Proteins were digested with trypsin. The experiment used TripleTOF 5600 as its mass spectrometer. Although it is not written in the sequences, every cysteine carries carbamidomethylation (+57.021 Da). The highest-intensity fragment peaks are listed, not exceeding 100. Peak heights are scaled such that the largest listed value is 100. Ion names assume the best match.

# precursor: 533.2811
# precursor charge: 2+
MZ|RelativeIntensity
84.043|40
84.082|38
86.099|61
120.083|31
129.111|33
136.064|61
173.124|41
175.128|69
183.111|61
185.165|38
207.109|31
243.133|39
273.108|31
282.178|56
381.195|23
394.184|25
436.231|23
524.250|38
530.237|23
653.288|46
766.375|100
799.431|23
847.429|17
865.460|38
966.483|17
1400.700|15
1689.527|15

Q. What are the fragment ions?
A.
y4: 524.25
y5 +E: 653.29
y6 +I: 766.38
y8 +TV: 966.48
y7-18: 847.43
b2-18: 183.11
b3-18: 282.18
imm. E-18: 84.04
imm. L/I: 86.10

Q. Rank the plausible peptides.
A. VTVIEYADR
Posterior probability: 0.99

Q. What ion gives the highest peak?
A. Identity of m/z 766.375: y6 - the last 6 residues (IEYADR), charge 1+.

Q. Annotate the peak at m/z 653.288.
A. mz=653.288; ion=y5; description=the last 5 residues (EYADR), charge 1+

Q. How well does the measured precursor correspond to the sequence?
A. Calculated m/z: 533.2824; error: -2.4 ppm.